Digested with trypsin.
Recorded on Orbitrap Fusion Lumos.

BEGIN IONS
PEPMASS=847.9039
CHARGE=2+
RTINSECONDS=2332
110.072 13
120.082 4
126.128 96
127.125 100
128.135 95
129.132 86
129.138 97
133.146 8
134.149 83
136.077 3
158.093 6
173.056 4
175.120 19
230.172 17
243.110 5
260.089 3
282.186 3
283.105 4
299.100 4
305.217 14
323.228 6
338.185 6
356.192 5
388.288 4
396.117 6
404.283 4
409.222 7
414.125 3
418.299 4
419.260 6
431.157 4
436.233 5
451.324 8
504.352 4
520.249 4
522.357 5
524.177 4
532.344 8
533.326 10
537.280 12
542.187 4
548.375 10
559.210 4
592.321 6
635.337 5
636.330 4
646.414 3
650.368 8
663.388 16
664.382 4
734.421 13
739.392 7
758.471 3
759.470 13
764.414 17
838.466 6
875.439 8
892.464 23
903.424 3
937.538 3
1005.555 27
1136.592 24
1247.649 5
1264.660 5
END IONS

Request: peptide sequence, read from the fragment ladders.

The precursor sits at m/z 847.9039 with charge 2+, so the neutral mass is 1693.793 Da.

Reading from the C-terminal end, the y series starts at water plus a proton (19.018):
y1 175.120: +156.102 = R
y2 338.185: +163.065 = Y
y3 409.222: +71.037 = A
y4 537.280: +128.058 = Q
y5 650.368: +113.088 = L/I
y6 764.414: +114.046 = N
y7 892.464: +128.050 = Q
y8 1005.555: +113.091 = L/I
y9 1136.592: +131.037 = M
y10 1264.660: +128.068 = Q
Subtracting the last y ion from MH+: 430.14 = a gap that this step does not resolve

The b ions, taken from the N-terminus, build up from a proton (1.007):
b2 173.056: +172.049 = maybe D + G; order not shown
b3 260.089: +87.033 = S
b5 431.157: +171.068 = maybe G + N; order not shown
b6 559.210: +128.053 = Q

Combined: <gap 172.049>S<gap 171.068>QMLQNLQAYR. These steps give only the mass of each gap. L stands for leucine or isoleucine, which have the same mass.

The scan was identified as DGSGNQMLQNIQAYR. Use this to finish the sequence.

The gap of 172.049 is DG, calculated 172.048.
The gap of 171.068 is GN, calculated 171.064.
The whole peptide comes to 1693.784 Da, against 1693.793 measured.

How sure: 99%
Interpreted peaks:
- y8, 1005.555
- y9, 1136.592
- y7, 892.464
- y1, 175.120
- y6, 764.414
- y4, 537.280
- y5, 650.368
- y7-NH3, 875.439
- y3, 409.222
- y1-NH3, 158.093
- y2, 338.185
- y10-NH3, 1247.649
- y10, 1264.660
- b5, 431.157
- b6-NH3, 542.187
- b6, 559.210
- b4-H2O, 299.100
- b2, 173.056
- y4-NH3, 520.249
- immonium Y, 136.077
- b5-NH3, 414.125
- b3, 260.089